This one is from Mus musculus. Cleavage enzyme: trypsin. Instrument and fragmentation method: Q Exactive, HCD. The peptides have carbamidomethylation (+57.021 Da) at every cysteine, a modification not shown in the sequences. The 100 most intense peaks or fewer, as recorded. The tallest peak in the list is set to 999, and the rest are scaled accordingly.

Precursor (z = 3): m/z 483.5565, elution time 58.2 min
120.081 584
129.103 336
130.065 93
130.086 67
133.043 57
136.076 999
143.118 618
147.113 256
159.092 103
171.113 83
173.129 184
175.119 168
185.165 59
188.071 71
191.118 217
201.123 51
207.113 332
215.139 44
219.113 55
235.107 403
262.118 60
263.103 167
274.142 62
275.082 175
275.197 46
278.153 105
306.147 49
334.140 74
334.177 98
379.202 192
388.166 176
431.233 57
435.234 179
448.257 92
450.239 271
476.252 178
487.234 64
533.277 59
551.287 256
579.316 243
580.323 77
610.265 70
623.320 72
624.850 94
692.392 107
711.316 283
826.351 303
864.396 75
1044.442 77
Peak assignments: 147.11 [y1 +K], 278.15 [y2 +M], 379.20 [y3 +T], 450.24 [y4 +A], 551.29 [y5 +T], 711.32 [y6 +C], 826.35 [y7 +D], 1044.44 [y9 +AF], 171.11 [b2 +GL], 334.18 [b3 +Y], 476.25 [b5 +AA], 623.32 [b6 +F], 129.10 [y1-H2O], 130.09 [y1-NH3], 533.28 [y5-H2O], 143.12 [a2], 448.26 [a5], 191.12 [internal-AF-CO], 207.11 [internal-YA-CO], 219.11 [internal-AF], 235.11 [internal-YA], 263.10 [internal-FD], 274.14 [internal-TAT], 306.15 [internal-YAA], 334.14 [internal-AFD], 120.08 [Imm-F], 133.04 [Imm-C(cam)], 136.08 [Imm-Y]
Assignment: GLYAAFDCTATMK [99%]
PTMs: only the fixed ones
Calculated monoisotopic mass: 1447.6476 Da
Mass error: +0.1 ppm
Share of listed intensity explained: 74%
Bond coverage: 11 of 12
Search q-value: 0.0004